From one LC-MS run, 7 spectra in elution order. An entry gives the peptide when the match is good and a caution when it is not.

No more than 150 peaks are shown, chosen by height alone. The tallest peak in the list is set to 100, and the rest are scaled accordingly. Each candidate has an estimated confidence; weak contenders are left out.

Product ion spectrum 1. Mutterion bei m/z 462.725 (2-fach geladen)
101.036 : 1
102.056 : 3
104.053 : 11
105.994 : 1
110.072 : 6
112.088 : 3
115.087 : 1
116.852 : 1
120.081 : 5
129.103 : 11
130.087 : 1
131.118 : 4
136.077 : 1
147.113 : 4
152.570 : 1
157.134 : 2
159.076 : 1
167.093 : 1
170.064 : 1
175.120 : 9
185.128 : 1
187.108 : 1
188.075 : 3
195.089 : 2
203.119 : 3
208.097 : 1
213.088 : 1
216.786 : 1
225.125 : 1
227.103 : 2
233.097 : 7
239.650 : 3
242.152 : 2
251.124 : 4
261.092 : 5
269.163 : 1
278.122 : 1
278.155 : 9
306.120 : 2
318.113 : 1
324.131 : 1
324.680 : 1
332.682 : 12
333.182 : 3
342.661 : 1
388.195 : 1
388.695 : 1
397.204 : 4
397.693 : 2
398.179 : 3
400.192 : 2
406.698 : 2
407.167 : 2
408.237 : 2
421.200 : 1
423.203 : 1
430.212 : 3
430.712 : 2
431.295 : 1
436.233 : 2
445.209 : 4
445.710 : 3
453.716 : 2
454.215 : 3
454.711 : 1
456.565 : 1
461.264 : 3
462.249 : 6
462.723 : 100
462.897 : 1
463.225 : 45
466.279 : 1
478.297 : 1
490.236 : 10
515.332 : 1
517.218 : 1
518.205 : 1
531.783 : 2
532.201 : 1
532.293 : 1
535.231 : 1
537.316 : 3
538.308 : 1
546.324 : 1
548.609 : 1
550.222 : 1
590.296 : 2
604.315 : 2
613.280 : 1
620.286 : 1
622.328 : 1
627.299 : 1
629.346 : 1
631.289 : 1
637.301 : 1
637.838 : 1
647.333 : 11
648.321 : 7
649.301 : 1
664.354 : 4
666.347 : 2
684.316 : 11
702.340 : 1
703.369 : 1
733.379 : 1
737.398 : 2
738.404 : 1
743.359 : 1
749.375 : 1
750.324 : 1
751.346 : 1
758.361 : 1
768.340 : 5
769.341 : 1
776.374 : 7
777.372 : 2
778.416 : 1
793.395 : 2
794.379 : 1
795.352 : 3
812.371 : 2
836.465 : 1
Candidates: unknown
Neutral mass: 923.435 Da
A peptide near this m/z would explain some peaks: EGHPEVAEAYKR, charge 3, m/z 462.57; its peaks: 175.120 y1, 324.131 b3, 466.279 y3, 537.316 y4, 550.222 b5, 737.398 y6, 836.465 y7

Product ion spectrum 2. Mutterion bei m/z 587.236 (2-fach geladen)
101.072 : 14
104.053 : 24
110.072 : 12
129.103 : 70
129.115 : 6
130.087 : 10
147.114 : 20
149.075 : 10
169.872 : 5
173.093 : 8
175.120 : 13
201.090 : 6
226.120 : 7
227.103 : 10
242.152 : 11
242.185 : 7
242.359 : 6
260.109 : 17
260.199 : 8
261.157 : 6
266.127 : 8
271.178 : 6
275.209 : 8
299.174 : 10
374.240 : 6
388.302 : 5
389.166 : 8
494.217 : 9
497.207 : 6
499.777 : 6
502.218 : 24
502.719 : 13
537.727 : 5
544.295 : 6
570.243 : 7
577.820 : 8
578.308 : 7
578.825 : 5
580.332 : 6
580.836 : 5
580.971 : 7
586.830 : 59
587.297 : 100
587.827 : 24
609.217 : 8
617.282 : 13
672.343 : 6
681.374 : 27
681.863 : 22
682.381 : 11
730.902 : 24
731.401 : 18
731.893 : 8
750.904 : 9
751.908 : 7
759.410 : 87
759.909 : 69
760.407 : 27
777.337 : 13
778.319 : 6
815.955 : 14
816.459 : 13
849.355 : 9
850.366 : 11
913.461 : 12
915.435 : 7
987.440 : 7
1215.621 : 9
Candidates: no reliable match
Neutral mass: 1172.457 Da

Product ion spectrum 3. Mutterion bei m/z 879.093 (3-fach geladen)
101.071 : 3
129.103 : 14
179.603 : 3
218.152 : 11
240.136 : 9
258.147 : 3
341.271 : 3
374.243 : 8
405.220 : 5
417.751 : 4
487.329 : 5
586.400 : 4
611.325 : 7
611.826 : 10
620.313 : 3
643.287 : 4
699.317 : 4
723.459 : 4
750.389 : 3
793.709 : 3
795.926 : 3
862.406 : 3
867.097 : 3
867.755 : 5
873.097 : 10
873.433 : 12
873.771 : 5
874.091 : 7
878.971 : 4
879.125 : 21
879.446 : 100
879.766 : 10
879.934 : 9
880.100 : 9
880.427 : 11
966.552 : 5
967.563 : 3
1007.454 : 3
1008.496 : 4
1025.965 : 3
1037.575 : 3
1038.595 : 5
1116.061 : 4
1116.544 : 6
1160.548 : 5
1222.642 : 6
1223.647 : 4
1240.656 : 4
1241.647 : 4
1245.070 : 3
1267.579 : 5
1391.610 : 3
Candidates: not identified
Neutral mass: 2634.257 Da

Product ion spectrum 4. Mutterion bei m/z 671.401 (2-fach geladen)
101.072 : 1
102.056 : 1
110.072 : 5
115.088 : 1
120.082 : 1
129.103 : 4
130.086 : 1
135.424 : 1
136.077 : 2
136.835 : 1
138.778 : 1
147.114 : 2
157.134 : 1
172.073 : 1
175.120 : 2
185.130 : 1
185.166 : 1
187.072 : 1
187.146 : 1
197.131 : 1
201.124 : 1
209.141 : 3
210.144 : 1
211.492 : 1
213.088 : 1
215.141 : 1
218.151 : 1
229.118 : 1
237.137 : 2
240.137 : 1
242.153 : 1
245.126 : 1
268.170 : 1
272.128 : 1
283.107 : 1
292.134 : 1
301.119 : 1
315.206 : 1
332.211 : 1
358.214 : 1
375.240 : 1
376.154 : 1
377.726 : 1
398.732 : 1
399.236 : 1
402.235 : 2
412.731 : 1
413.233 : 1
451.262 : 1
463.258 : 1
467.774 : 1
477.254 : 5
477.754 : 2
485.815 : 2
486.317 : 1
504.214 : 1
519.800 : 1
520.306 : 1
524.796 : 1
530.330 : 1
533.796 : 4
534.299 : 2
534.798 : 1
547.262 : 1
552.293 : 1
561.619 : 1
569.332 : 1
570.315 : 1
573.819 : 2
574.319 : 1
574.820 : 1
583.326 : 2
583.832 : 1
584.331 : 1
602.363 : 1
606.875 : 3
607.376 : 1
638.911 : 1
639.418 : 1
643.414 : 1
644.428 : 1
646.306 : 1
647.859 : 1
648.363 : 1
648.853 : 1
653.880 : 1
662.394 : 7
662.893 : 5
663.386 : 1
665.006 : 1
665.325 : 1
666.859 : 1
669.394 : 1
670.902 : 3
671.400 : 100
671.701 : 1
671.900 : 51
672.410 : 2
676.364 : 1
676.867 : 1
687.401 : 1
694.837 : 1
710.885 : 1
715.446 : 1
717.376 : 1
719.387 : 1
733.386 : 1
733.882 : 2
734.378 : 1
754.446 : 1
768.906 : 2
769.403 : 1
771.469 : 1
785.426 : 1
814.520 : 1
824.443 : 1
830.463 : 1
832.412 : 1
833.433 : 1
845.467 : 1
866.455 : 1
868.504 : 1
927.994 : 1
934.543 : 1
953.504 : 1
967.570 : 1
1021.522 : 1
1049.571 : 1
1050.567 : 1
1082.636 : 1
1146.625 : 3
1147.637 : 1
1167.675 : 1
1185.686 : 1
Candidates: {"EIERVIQVLSR": "95%"}
Theoretical neutral mass: 1340.7776 Da | Matched intensity: 62% | Cleavages seen: 8 of 10 | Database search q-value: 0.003 | Species: Acididesulfobacillus acetoxydans | Neutral mass: 1340.787 Da
Identified fragments: 671.400 precursor 2+, 671.900 precursor 2+ 13C, 662.394 precursor-H2O 2+, 662.893 precursor-H2O 2+ 13C, 606.875 y10 2+, 175.120 y1, 485.815 y8 2+, 215.141 a2, 715.446 y6, 868.504 b7, 967.570 b8, 1082.636 y9-NH3, 607.376 y10 2+ 13C, 102.056 a1, 101.072 immonium Q, 814.520 y7, 1167.675 b10, 245.126 y2-NH3, 602.363 y5, 399.236 int. IER, 375.240 y3, 358.214 y3-NH3, 486.317 y8 2+ 13C
Likely co-fragmented peptide: HVLHTVHELVEGNAPDYQIKSPAK, charge 4, m/z 671.36; its peaks: 147.114 y1, 218.151 y2, 237.137 b2, 315.206 y3, 402.235 y4, 530.330 y5, 643.414 y6, 687.401 b6, 934.543 y8, 953.504 b8, 1049.571 y9, 1146.625 y10

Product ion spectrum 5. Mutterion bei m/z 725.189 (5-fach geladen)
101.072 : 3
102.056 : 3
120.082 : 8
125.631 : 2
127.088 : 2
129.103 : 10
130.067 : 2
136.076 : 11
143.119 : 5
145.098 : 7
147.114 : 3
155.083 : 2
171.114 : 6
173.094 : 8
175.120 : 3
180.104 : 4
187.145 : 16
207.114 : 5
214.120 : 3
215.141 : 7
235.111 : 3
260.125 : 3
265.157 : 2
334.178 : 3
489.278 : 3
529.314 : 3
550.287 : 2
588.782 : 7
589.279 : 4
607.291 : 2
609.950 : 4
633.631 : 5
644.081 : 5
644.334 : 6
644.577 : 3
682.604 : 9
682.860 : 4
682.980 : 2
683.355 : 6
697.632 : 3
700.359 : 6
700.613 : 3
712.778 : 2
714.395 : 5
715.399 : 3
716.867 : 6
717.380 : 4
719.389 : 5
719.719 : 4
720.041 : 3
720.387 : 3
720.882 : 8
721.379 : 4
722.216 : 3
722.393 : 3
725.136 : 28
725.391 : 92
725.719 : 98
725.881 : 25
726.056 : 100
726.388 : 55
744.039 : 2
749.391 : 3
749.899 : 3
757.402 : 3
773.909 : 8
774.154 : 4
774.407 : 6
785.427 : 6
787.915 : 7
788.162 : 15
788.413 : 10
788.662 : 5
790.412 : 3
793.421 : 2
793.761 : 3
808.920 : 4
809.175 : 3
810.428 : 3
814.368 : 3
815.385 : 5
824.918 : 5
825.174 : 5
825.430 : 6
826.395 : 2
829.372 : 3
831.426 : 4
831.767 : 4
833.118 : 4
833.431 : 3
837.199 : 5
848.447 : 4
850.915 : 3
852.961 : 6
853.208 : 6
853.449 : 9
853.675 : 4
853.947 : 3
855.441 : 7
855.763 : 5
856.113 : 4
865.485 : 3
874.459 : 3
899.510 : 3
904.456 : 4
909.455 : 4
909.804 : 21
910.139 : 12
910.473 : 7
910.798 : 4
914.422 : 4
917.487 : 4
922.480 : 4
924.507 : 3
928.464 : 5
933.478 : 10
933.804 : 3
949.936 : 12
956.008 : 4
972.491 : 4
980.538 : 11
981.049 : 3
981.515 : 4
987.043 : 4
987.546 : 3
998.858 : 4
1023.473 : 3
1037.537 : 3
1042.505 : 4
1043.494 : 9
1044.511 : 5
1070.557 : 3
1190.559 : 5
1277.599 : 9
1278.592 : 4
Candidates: not identified
Neutral mass: 3620.909 Da

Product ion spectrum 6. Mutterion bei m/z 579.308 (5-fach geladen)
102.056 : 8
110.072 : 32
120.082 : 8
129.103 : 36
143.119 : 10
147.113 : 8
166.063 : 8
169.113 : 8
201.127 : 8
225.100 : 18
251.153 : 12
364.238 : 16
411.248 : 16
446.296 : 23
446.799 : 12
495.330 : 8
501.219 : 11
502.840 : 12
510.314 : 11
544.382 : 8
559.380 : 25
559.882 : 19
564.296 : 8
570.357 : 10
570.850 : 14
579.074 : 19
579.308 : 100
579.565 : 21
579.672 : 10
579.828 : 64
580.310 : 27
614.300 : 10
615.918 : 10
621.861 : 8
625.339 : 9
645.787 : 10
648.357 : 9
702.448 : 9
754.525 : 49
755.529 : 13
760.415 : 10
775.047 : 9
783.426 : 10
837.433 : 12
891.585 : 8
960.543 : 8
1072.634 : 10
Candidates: none found
Neutral mass: 2891.504 Da

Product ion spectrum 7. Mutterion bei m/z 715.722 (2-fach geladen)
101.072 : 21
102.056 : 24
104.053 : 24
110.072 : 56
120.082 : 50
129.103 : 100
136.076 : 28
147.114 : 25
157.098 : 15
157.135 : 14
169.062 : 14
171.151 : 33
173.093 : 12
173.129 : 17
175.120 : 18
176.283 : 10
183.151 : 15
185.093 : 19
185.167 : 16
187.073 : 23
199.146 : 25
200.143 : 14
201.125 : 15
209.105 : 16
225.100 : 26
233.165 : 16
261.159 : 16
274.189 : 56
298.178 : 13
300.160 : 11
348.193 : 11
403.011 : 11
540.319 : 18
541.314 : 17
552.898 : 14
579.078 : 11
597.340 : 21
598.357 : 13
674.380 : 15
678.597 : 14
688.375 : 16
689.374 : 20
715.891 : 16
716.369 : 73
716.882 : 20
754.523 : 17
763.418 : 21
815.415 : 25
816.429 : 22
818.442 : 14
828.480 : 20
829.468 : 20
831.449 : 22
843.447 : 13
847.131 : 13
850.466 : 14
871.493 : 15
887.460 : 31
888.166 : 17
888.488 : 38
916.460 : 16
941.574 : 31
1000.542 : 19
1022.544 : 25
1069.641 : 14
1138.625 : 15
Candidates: unknown
Neutral mass: 1429.429 Da

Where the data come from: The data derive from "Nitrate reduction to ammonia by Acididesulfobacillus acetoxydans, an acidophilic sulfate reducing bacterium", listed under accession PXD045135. The sample material stems from Acididesulfobacillus acetoxydans. The sample was digested using trypsin. How were the spectra acquired? On Orbitrap Exploris 480, using HCD.